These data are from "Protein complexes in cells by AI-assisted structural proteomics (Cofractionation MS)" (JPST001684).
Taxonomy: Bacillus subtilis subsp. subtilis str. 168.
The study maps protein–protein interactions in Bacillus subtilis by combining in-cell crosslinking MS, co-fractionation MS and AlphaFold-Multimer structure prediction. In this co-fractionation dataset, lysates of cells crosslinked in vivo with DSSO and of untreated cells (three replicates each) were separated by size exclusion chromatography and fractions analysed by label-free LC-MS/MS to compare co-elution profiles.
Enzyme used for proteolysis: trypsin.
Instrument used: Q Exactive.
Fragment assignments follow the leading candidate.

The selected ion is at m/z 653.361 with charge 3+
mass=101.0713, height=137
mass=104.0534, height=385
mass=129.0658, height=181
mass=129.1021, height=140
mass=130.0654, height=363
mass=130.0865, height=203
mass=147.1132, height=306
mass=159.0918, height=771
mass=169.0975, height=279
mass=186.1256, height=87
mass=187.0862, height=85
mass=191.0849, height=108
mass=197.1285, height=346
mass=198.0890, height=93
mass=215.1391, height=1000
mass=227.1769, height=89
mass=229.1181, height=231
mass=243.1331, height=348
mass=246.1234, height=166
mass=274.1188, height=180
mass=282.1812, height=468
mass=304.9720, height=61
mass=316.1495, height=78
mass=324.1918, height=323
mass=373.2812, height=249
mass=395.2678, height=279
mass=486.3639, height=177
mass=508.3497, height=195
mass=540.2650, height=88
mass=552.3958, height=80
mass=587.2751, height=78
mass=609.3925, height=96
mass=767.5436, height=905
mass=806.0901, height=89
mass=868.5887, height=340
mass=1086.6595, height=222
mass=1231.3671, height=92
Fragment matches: y1 +K = 147.1132, y3 +LL = 373.2812, y4 +L = 486.3639, y7 +PAL = 767.5436, y8 +T = 868.5887, y10 +SM = 1086.6595, b2 +EI = 243.1331, y1-H2O = 129.1021, y1-NH3 = 130.0865, b3-H2O = 324.1918, b5-H2O = 540.2650, a2 = 215.1391, int. PA = 169.0975, int. LL = 227.1769, int. VE = 229.1181, int. SW-CO = 246.1234, int. SW = 274.1188, int. PAL = 282.1812, int. VES = 316.1495, int. PALL = 395.2678, int. PALLL = 508.3497, imm. Q = 101.0713, imm. M = 104.0534, imm. W = 159.0918
Top candidate: EIVESWQSMTPALLLLK, 90%
Mods: none; Elemental formula: C90H148N20O26S; Theoretical neutral mass: 1957.0594 Da; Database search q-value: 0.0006; From protein: Uncharacterized protein YccF (yccF, O34478); Location: 117-133; Species: Bacillus subtilis